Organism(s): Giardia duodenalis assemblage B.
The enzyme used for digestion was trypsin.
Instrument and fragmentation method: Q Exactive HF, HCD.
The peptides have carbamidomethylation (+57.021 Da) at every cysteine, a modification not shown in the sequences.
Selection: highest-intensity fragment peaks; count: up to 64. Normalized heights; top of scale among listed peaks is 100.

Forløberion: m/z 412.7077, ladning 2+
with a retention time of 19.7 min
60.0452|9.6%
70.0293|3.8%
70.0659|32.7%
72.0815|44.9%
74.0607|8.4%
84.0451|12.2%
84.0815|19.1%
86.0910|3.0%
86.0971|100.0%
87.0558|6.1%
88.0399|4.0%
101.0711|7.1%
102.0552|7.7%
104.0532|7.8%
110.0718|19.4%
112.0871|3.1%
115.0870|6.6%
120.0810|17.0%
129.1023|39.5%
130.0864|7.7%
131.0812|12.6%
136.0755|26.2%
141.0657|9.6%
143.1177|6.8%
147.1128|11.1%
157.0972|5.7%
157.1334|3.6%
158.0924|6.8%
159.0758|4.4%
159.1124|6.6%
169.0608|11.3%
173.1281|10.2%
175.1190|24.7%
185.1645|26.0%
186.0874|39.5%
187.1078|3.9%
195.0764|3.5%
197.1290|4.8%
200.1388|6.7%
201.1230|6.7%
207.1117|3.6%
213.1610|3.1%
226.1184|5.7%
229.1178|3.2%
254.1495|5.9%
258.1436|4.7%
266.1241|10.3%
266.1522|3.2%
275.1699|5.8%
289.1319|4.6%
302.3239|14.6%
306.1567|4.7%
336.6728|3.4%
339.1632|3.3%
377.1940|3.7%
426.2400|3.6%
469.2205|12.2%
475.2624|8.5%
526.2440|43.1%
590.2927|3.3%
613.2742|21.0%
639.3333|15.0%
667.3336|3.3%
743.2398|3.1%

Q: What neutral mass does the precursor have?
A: Neutral mass = 2 × (m/z − 1.00728) = 823.401 Da.

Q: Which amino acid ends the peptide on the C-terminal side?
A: That is arginine (R).

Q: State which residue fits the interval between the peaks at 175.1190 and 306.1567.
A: The gap is 131.0377, which matches methionine (M), residue mass 131.0405.

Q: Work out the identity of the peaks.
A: 86.0971 -> Imm-L/I, 87.0558 -> Imm-N, 104.0532 -> Imm-M, 112.0871 -> Imm-R-NH3, 136.0755 -> Imm-Y, 158.0924 -> a2, 169.0608 -> b2-NH3, 175.1190 -> y1, 186.0874 -> b2, 289.1319 -> y2-NH3, 306.1567 -> y2, 339.1632 -> b4-NH3, 377.1940 -> y6²⁺, 469.2205 -> y3, 526.2440 -> y4, 639.3333 -> y5

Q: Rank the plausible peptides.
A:
  ANIGYMR	very high, 99%

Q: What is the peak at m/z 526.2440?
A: Identity of m/z 526.2440: y4 - the last 4 residues (GYMR), charge 1+.